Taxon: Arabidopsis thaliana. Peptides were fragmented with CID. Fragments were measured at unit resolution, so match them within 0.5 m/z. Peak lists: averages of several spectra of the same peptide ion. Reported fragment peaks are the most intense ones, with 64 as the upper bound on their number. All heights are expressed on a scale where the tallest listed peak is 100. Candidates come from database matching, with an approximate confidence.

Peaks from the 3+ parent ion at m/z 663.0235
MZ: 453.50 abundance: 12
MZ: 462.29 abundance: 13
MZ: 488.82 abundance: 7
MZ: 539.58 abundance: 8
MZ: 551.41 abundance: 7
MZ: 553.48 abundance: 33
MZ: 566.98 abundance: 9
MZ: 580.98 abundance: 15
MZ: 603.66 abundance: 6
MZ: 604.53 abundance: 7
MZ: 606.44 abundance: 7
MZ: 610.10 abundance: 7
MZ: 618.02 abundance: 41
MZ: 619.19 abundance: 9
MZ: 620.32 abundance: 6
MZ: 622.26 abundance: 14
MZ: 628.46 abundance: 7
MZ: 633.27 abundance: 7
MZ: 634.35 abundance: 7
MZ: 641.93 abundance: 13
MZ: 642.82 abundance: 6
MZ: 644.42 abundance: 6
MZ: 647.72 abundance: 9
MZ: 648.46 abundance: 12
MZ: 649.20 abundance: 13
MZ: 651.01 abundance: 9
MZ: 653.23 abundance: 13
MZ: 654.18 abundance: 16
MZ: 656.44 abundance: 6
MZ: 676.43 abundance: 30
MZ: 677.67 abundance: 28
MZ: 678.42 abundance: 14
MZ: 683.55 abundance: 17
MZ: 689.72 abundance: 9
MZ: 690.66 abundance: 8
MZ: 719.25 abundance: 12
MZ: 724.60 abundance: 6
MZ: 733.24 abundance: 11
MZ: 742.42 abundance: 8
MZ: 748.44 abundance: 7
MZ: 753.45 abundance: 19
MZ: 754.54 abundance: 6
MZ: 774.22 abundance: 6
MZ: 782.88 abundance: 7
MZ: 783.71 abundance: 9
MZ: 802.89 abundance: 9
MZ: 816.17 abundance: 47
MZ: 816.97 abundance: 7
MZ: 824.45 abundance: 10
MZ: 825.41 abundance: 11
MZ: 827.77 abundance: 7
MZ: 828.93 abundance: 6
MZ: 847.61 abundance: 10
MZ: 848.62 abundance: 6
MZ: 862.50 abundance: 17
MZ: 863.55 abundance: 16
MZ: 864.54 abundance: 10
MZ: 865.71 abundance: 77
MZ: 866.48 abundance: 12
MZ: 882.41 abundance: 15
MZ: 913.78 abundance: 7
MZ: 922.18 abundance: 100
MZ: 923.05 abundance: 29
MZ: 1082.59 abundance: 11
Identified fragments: y4+ at 551.41, y5+ +A at 622.26, y6+ +M at 753.45, y7+ +E at 882.41, y9+ +AE at 1082.59, y11++ +EK[+144.1021] at 742.42, y12++ +F at 816.17, y13++ +V at 865.71, b4+ at 633.27, b5++ +K[+144.1021] at 453.50, b6++ +A at 488.82, b7++ +E at 553.48, b8++ +E at 618.02, b9++ +M at 683.55, b10++ +A at 719.25, b11++ +Q at 782.88, y6+ isotope at 754.54
Plausible peptides:
1) [+144.1021]-LVFEK[+144.1021]AEEMAQTFR - secure
Elemental formula: C84[13C]6H143N21[15N]2O25S
Cleavages seen: 11 of 13
From protein: Small ribosomal subunit protein bS1c (RPS1, Q93VC7)
Taxon: Arabidopsis thaliana
Order not shown by the fragments: T12-R14